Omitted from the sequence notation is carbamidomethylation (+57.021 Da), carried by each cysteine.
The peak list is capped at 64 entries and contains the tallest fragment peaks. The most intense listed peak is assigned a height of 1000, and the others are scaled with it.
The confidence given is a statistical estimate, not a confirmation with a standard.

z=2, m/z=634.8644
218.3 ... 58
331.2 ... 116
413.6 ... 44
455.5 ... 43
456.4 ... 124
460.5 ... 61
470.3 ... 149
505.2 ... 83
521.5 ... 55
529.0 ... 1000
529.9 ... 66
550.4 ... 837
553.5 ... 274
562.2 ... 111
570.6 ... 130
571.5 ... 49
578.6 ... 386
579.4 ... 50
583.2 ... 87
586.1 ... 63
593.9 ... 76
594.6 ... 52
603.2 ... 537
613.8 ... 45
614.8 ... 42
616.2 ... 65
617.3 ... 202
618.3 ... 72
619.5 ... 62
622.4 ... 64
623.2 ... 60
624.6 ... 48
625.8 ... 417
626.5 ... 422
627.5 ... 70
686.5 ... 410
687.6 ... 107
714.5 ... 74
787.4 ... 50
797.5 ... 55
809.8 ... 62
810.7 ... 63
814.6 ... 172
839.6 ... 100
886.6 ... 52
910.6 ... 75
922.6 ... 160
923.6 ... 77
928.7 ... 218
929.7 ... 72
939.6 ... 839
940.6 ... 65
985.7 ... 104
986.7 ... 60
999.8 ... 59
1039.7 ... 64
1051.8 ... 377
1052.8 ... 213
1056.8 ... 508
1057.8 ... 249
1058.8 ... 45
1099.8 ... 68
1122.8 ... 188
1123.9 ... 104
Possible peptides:
#1 IVGANKPELEAK - 99%
Modifications: none | Cleavages seen: 10 of 11
Peak labels: {"y2": 218.3, "b5": 455.5, "y4": 460.5, "y10++": 529.0, "b11++": 562.2, "y11++": 578.6, "p-H2O++": 625.8, "y6": 686.5, "y6 M+1": 687.6, "y7-NH3": 797.5, "b8": 809.8, "y7": 814.6, "y8-H2O": 910.6, "b9": 922.6, "b9 M+1": 923.6, "y8": 928.7, "y8 M+1": 929.7, "y9": 999.8, "y10-NH3": 1039.7, "b10": 1051.8, "b10 M+1": 1052.8, "y10": 1056.8, "y10 M+1": 1057.8, "b11": 1122.8, "b11 M+1": 1123.9}

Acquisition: The biological material was derived from Selaginella moellendorffii. Recorded for this sample: run type: fraction series; material: green tissue; extract: native protein extract, size exclusion chromatography; fraction: SEC fraction 30. The proteins underwent trypsin digestion. Measurements were performed with Orbitrap Fusion Lumos as the instrument. Fragment m/z values are accurate only to about 0.5.